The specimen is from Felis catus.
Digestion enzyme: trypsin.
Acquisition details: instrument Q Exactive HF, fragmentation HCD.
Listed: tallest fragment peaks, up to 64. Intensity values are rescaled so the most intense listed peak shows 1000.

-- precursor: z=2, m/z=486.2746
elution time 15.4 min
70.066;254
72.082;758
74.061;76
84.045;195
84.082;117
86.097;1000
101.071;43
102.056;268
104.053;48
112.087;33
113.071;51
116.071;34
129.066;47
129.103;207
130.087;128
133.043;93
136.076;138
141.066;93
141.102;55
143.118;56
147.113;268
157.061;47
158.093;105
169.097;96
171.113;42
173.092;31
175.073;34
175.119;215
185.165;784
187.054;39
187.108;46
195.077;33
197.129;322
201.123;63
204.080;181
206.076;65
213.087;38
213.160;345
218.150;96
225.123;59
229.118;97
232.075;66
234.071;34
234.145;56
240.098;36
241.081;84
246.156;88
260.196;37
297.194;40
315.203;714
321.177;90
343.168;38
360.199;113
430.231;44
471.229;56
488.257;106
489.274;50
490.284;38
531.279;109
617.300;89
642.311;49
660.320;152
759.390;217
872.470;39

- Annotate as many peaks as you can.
  147.113 y1 +K; 218.150 y2 +A; 315.203 y3 +P; 430.231 y4 +D; 531.279 y5 +T; 660.320 y6 +E; 759.390 y7 +V; 872.470 y8 +L; 213.160 b2 +VL; 129.103 y1-H2O; 130.087 y1-NH3; 201.123 y2-NH3; 297.194 y3-H2O; 642.311 y6-H2O; 185.165 a2; 141.102 internal PA-CO; 169.097 internal PA; 213.087 internal DP; 229.118 internal VE; 70.066 Imm-P; 72.082 Imm-V; 74.061 Imm-T; 84.045 Imm-E-H2O; 84.082 Imm-K-NH3; 86.097 Imm-L/I; 102.056 Imm-E

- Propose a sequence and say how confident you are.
  * VLVETDPAK [almost certain, 99%]